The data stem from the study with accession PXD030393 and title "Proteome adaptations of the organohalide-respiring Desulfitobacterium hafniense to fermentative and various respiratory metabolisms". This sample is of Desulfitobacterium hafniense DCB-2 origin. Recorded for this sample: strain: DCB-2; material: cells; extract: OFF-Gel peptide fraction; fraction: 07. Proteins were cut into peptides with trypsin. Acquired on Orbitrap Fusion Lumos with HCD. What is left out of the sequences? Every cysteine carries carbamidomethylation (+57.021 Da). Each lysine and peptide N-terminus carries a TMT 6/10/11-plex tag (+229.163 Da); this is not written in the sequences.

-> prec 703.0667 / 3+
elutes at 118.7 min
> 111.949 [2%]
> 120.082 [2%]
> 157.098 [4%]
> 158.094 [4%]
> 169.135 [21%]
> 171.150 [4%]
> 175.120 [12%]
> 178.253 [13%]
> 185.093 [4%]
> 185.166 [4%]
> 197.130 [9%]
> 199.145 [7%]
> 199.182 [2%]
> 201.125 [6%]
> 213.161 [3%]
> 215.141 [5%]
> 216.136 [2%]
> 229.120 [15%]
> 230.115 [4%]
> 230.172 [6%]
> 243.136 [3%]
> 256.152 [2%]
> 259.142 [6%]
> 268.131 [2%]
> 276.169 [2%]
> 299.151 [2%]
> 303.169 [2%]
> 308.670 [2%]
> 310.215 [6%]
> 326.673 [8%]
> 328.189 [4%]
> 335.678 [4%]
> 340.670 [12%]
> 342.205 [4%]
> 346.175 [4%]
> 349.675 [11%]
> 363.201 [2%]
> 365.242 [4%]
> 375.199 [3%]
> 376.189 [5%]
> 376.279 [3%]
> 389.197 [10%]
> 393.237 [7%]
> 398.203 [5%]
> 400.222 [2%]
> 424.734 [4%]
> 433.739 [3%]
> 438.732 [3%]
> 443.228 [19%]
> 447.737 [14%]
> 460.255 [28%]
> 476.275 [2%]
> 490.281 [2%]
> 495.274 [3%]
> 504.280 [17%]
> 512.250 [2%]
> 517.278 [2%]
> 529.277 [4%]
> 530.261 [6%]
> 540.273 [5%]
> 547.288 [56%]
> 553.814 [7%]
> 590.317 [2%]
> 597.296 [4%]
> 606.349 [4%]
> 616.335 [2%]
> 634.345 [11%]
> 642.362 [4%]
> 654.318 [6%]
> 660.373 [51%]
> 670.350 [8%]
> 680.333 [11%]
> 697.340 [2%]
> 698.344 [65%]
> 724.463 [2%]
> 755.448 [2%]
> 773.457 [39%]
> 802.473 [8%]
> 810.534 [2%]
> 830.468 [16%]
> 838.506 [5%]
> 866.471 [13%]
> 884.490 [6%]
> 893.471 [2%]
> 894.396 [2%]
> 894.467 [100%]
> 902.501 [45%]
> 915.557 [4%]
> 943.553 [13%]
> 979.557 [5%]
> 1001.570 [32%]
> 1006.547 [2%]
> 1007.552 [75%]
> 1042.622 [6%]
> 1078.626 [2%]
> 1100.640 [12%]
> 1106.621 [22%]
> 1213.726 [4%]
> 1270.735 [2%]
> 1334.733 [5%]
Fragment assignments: internal SP-28 = 157.098, y_1-17 = 158.094, internal PV-28 = 169.135, internal VV-28 = 171.150, y_1 = 175.120, internal SP = 185.093, internal VL-28 = 185.166, internal PV = 197.130, internal VV = 199.145, internal LS = 201.125, internal VL = 213.161, internal EI-28 = 215.141, internal VE = 229.120, cleaved tag = 230.172, internal EI = 243.136, y_2-17 = 259.142, y_2 = 276.169, internal PVL = 310.215, internal VVE = 328.189, internal VEI = 342.205, y_3-17 = 346.175, y_3 = 363.201, a_1 = 365.242, b_1 = 393.237, y_4-17 = 443.228, y_4 = 460.255, b_2-64 = 476.275, y_5-18 = 529.277, y_5-17 = 530.261, b_2 = 540.273, y_5 = 547.288, b_3 = 597.296, b_4-64 = 634.345, y_6-18 = 642.362, y_6 = 660.373, a_4 = 670.350, b_4-18 = 680.333, b_4 = 698.344, y_7-18 = 755.448, y_7 = 773.457, b_6-64 = 830.468, a_6 = 866.471, y_8-18 = 884.490, b_6 = 894.467, y_8 = 902.501, b_7-64 = 943.553, a_7 = 979.557, y_9 = 1001.570, b_7 = 1007.552, b_8-64 = 1042.622, a_8 = 1078.626, y_10 = 1100.640, b_8 = 1106.621, y_11 = 1213.726, b_10-64 = 1270.735, b_10 = 1334.733
Candidate peptides:
  YM[Oxidation]GTPVLVVEILSPSTR, probability 99%
Calculated monoisotopic mass: 2106.1598 Da | Explained intensity: 80% | Bond coverage: 15 of 16 | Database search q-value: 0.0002 | Neutral mass: 2106.178 Da | Order taken from the database: P5-V6